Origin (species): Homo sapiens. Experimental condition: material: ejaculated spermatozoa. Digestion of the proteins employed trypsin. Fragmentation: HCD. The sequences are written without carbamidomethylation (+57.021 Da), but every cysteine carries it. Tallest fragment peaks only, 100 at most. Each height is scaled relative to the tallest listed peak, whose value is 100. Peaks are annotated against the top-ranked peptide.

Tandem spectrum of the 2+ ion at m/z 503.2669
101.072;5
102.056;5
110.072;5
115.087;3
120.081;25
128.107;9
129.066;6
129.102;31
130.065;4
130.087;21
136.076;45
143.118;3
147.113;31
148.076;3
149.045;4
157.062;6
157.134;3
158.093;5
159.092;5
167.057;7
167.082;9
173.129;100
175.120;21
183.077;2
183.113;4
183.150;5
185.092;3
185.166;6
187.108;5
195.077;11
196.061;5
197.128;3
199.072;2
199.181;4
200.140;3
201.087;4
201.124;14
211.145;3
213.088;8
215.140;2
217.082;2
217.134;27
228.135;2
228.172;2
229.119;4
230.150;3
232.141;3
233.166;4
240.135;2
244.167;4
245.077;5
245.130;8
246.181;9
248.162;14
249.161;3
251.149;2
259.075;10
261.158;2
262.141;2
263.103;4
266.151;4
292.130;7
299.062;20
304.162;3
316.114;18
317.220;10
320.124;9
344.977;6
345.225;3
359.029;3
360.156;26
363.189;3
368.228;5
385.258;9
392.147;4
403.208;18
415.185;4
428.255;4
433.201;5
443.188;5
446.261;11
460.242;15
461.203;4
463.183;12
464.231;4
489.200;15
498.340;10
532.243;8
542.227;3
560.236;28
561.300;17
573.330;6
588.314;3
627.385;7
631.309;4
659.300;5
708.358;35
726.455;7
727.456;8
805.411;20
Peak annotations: 147.113 [y1 +K], 246.181 [y2 +V], 317.220 [y3 +A], 446.261 [y4 +E], 708.358 [y6 +FD], 805.411 [y7 +P], 403.208 [y7++], 201.124 [b2 +SI], 129.102 [y1-H2O], 130.087 [y1-NH3], 228.172 [y2-H2O], 428.255 [y4-H2O], 183.113 [b2-H2O], 173.129 [a2], 316.114 [int DEA], 360.156 [int PFD], 392.147 [int FDE], 415.185 [int DEAV], 463.183 [int FDEA], 489.200 [int PFDE], 560.236 [int PFDEA], 659.300 [int PFDEAV], 102.056 [immonium E], 120.081 [immonium F]
Hits:
1. SIPFDEAVK | 99%
PTMs: none
Elemental formula: C46H72N10O15
Precursor error: +1.4 ppm
Intensity explained: 48%
Neutral mass: 1004.519 Da
Residues whose order the peaks leave open: S1-I2, F4-D5